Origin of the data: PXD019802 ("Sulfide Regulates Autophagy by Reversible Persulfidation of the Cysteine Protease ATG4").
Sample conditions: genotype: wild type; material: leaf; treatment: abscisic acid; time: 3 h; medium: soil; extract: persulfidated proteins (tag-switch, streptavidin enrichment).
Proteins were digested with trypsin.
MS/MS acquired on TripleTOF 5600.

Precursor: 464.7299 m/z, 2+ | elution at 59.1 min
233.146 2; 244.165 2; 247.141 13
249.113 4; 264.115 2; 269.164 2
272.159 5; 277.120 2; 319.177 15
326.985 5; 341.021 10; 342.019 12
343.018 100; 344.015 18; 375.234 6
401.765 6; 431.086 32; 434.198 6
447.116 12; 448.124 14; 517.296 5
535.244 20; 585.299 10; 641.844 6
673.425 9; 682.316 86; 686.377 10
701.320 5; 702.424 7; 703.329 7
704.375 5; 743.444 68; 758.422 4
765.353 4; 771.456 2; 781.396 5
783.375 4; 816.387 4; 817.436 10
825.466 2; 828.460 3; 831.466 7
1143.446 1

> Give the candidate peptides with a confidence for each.
FVFTDGSR (0.99)

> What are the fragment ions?
247.141: b2 | 319.177: y3 | 434.198: y4 | 535.244: y5 | 682.316: y6 | 781.396: y7

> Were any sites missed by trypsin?
Zero.